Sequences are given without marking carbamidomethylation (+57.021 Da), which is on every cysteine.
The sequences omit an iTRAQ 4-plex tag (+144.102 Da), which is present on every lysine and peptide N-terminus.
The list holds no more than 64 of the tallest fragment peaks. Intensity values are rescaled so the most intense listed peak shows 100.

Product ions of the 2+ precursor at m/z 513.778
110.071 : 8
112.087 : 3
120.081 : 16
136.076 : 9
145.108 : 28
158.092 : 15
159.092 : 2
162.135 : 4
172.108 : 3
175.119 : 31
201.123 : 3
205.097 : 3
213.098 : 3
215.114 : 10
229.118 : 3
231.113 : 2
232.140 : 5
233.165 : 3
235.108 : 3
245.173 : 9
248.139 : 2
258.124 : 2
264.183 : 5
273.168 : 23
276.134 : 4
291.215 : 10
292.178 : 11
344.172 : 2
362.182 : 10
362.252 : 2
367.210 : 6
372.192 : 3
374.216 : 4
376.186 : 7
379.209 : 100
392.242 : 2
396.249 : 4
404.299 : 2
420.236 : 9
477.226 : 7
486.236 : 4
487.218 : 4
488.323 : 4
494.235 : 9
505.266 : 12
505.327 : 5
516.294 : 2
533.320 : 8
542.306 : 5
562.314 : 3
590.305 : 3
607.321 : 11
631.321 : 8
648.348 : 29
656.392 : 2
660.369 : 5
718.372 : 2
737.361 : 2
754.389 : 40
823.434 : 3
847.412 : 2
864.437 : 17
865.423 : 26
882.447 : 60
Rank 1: QFLDFGR
Confidence: confident
Modified residues: only the fixed ones
Elemental formula: C45[13C]3H71N12[15N]O12
Theoretical neutral mass: 1025.5416 Da
Backbone bonds with an ion: 6 of 6
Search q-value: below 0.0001
From protein: [Pyruvate dehydrogenase (acetyl-transferring)] kinase isozyme 3, mitochondrial (Pdk3, Q922H2)
Taxon: Mus musculus
Stretches of unproven order: none
Peak identities: {"175.119": "y1", "232.140": "y2", "379.209": "y3", "494.235": "y4", "607.321": "y5", "754.389": "y6", "273.168": "b1", "420.236": "b2", "533.320": "b3", "648.348": "b4", "158.092": "y1-NH3", "215.114": "y2-NH3", "362.182": "y3-NH3", "737.361": "y6-NH3", "516.294": "b3-NH3", "631.321": "b4-NH3", "245.173": "a1", "392.242": "a2", "505.327": "a3", "505.266": "precursor-NH3++", "201.123": "internal LD-CO", "205.097": "internal FG", "229.118": "internal LD", "376.186": "internal FLD", "112.087": "imm. R-NH3", "120.081": "imm. F", "145.108": "intact tag"}

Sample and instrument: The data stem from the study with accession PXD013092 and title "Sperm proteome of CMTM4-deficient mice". Sample from Mus musculus. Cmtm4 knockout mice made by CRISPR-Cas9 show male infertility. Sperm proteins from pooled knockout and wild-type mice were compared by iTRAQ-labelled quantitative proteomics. Sample details: material: sperm; itraq mix: Cmtm4 knockout and wild type. The digesting enzyme was trypsin. MS instrument: Q Exactive.